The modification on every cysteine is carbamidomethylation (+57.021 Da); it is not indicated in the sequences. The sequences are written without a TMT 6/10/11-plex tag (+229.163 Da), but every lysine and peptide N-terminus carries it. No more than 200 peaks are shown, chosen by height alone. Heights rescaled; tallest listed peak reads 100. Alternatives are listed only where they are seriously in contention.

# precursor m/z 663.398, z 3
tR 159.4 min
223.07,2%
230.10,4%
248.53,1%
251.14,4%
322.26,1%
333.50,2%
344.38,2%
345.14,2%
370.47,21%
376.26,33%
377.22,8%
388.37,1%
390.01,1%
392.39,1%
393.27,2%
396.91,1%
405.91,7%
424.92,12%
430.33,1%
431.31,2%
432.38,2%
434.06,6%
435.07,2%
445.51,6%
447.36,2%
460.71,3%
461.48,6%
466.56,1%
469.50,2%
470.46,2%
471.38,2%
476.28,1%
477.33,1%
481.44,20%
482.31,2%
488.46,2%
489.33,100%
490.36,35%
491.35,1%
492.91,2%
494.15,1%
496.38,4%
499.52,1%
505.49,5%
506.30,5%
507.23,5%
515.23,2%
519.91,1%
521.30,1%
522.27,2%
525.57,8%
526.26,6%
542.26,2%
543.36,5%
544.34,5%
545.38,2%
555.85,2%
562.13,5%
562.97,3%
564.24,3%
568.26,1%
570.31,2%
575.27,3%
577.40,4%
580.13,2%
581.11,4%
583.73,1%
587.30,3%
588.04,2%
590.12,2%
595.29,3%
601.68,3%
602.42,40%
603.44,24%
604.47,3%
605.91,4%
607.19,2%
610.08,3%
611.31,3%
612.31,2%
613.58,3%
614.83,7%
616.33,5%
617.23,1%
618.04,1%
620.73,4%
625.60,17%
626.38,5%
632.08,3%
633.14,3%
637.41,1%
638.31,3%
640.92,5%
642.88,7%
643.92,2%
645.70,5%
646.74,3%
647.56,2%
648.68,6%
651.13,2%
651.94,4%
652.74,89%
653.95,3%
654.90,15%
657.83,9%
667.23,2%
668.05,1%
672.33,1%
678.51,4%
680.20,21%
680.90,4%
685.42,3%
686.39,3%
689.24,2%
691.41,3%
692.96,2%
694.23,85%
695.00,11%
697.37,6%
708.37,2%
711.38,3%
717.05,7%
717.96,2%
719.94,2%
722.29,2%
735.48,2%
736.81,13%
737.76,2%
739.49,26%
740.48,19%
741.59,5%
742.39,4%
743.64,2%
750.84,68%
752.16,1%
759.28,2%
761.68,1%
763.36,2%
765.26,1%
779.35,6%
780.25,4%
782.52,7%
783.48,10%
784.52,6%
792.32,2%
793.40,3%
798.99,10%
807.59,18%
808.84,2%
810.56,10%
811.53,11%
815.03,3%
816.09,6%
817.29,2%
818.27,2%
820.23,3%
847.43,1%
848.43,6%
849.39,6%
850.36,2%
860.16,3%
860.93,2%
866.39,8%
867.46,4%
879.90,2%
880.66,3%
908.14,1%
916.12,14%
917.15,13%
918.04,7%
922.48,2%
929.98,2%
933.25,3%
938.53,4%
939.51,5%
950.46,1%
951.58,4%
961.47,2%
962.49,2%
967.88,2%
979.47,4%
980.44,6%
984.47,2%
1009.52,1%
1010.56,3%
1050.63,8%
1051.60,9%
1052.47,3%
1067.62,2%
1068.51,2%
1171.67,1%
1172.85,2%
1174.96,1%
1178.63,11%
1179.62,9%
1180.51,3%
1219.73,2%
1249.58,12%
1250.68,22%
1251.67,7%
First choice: YLCISLAQAHILK
Probability correct: 99%
Formula: C86[13C]8H156N20[15N]2O22S
Monoisotopic mass: 1987.1694 Da
Explained intensity: 38%
Bonds covered: 10 of 12
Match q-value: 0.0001
Neutral mass: 1987.172 Da
Annotated peaks: y_4 2+ 370.47; y_1 376.26; y_1 13C 377.22; b_1 393.27; b_6-H2O 2+ 481.44; y_2 489.33; y_3 602.42; b_9 2+ 625.60; a_3 638.31; b_10 2+ 694.23; y_4 739.49; b_11 2+ 750.84; b_4 779.35; y_5 810.56; b_5-H2O 848.43; b_5 866.39; b_5 13C 867.46; y_6 938.53; b_6 979.47; b_7 1050.63; b_8 1178.63; b_8 13C 1179.62; b_9 1249.58

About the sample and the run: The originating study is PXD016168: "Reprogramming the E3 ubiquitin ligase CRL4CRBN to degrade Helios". organism=Homo sapiens. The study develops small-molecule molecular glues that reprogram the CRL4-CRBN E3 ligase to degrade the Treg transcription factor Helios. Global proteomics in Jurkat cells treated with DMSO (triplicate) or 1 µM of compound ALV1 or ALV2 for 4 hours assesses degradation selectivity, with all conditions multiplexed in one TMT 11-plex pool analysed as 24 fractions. Enzyme used for proteolysis: trypsin. For these measurements the instrument was Orbitrap Fusion Lumos and fragmentation was done by CID. Fragment tolerance: 0.5 m/z.